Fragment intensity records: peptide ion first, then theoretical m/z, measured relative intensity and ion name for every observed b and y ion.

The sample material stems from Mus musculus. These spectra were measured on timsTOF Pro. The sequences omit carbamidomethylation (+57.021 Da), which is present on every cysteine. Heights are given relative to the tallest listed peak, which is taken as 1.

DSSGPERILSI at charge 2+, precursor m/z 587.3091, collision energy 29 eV
332.218;0.134 = y3
347.120;0.149 = b4
444.173;0.032 = b5
445.302;0.064 = y4
573.215;0.071 = b6
601.403;0.140 = y5
729.316;0.394 = b7
730.446;0.111 = y6
827.499;0.778 = y7
842.400;0.583 = b8
884.520;0.677 = y8
955.484;1.000 = b9
971.552;0.409 = y9
1042.516;0.275 = b10
1058.584;0.050 = y10

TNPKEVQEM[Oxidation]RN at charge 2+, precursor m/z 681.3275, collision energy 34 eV
570.288;0.460 = b5
669.357;0.609 = b6
693.298;0.402 = y5
792.367;1.000 = y6
921.409;0.379 = y7
1049.504;0.448 = y8

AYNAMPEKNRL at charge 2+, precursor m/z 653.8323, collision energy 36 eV
349.151;0.224 = b3
402.246;0.159 = y3
420.188;0.273 = b4
530.341;0.100 = y4
551.228;0.216 = b5
659.383;0.068 = y5
756.436;1.000 = y6
887.477;0.205 = y7
958.514;0.200 = y8
1072.557;0.170 = y9

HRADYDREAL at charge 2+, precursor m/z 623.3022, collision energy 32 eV
480.231;0.744 = b4
488.283;0.634 = y4
758.322;0.244 = b6
766.373;1.000 = y6
952.437;0.561 = y8

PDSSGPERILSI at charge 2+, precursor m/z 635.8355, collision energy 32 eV
300.119;0.607 = b3
332.218;0.213 = y3
387.151;0.432 = b4
444.173;0.296 = b5
445.302;0.111 = y4
541.225;0.047 = b6
601.403;0.309 = y5
670.268;0.199 = b7
730.446;0.101 = y6
826.369;0.127 = b8
827.499;0.836 = y7
884.520;0.871 = y8
939.453;0.378 = b9
971.552;0.732 = y9
1052.537;0.555 = b10
1058.584;1.000 = y10